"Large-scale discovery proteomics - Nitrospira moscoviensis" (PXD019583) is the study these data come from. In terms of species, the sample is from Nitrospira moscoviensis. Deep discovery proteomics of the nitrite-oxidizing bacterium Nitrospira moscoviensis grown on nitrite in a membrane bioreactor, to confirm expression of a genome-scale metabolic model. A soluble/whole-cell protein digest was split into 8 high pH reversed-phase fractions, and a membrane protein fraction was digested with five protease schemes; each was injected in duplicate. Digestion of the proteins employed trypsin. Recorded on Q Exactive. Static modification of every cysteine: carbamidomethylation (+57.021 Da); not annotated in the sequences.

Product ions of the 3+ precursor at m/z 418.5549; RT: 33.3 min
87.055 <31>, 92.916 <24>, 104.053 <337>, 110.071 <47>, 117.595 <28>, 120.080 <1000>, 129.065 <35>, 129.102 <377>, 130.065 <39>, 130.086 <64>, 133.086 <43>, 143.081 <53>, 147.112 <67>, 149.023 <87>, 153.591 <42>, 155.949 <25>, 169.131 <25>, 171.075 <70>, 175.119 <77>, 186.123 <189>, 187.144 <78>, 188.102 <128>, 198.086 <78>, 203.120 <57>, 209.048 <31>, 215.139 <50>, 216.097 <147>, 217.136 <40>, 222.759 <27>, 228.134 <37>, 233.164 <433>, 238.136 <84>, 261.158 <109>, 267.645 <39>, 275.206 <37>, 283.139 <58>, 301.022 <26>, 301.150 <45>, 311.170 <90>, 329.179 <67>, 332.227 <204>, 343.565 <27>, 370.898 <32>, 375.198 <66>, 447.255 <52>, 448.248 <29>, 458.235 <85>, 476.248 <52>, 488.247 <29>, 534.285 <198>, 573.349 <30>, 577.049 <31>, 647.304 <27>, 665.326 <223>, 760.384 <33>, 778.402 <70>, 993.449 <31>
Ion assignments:
147.112,y1
275.206,y2
332.227,y3
447.255,y4
534.285,y5
267.645,y5 2+
665.326,y6
778.402,y7
261.158,b2
375.198,b3
476.248,b4
129.102,y1-H2O
130.086,y1-NH3
488.247,y9-H2O 2+
458.235,b4-H2O
233.164,a2
186.123,internal GK
187.144,internal TL-CO
188.102,internal NT-CO
198.086,internal NT-H2O
215.139,internal TL
216.097,internal NT
228.134,internal IN
301.150,internal DGK
311.170,internal INT-H2O
329.179,internal INT
87.055,Imm-N
104.053,Imm-M
120.080,Imm-F
Best hit: FINTLMSDGKK (near certain)
PTMs: none
Chemical formula: C55H92N14O17S
Theoretical neutral mass: 1252.6486 Da
Precursor error: -4.5 ppm
Share of listed intensity explained: 79%
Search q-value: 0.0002
Protein's organism: Nitrospira moscoviensis
Order not shown by the fragments: F1-I2